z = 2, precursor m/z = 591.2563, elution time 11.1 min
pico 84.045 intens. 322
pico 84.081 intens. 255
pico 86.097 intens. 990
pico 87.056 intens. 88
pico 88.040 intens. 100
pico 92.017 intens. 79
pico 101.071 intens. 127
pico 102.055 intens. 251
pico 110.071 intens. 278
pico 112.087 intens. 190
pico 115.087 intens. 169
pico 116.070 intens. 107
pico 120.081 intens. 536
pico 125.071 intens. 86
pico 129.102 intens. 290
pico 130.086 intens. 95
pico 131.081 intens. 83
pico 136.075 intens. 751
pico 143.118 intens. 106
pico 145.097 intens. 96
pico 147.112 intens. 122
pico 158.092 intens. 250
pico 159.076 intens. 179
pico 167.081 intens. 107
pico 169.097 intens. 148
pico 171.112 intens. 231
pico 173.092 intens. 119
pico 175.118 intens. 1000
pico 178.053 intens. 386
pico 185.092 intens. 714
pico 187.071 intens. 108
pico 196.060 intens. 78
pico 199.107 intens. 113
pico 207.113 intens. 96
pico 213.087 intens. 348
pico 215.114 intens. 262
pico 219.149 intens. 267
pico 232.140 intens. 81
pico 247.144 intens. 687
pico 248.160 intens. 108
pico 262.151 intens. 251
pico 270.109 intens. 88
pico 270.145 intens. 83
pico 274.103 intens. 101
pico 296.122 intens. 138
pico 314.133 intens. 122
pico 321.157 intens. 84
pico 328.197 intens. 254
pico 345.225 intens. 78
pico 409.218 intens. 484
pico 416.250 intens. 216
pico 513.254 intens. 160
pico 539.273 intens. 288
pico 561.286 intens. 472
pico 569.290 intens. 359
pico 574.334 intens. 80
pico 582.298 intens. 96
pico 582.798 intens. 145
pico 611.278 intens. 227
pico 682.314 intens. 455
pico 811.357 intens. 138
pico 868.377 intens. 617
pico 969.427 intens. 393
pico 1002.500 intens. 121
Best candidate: DPTGEASDAYR (confidence 0.99)
Modified residues: none; Chemical formula: C48H72N14O21; Calculated monoisotopic mass: 1180.4996 Da; Precursor error: -1.4 ppm; Matched intensity: 42%; Bond coverage: 7 of 10; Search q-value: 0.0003; Neutral mass: 1180.498 Da
Annotation: 175.118: y1+ | 409.218: y3+ | 611.278: y5+ | 682.314: y6+ | 811.357: y7+ | 868.377: y8+ | 969.427: y9+ | 213.087: b2+ | 314.133: b3+ | 158.092: y1-NH3+ | 321.157: y2-NH3+ | 296.122: b3-H2O+ | 88.040: a1+ | 185.092: a2+ | 274.103: internal-ASD | 84.045: Imm-E-H2O | 102.055: Imm-E | 112.087: Imm-R-NH3 | 136.075: Imm-Y

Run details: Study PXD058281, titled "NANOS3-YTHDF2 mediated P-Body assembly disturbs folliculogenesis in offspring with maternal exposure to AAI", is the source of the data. The analysed material came from Mus musculus. Experimental condition: extract: DDX6 immunoprecipitation. Cleavage enzyme: trypsin. Spectra were recorded on Q Exactive HF using HCD fragmentation.